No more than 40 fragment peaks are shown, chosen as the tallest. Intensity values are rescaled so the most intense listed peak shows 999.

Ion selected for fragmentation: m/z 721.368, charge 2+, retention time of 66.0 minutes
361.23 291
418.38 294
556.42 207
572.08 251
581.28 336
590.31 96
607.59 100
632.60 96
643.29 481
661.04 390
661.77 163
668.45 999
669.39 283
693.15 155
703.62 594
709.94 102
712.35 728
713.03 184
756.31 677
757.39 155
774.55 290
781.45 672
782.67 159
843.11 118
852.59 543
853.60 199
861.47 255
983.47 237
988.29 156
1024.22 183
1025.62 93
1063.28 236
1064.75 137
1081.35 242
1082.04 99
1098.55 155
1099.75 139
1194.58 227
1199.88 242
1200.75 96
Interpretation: ELTDMALSYGLTK [confident]
PTMs: none; Chemical formula: C63H104N14O22S; Intensity explained: 67%; Residues the ladder does not order: E1-T3, T12-K13
Peaks accounted for: y_6 (668.45), precursor-H2O^2 (712.35), b_7-H2O (756.31), y_7 (781.45), y_8 (852.59), b_6-H2O (643.29), y_5 (581.28), y_4 (418.38), y_3 (361.23), b_7 (774.55), y_6+i (669.39), b_8 (861.47), b_5-H2O (572.08), b_10 (1081.35), y_9 (983.47), b_11 (1194.58), y_8+i (853.60), y_10 (1098.55), b_7-H2O+i (757.39), b_5 (590.31)

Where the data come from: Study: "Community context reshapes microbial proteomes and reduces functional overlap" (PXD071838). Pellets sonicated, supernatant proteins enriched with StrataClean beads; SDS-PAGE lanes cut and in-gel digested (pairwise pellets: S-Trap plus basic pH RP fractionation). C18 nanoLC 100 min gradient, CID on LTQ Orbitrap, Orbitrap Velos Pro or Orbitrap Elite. Digestion was done with trypsin. Ion dissociation was performed by CID. Low-resolution MS/MS; allow 0.5 m/z on fragment masses.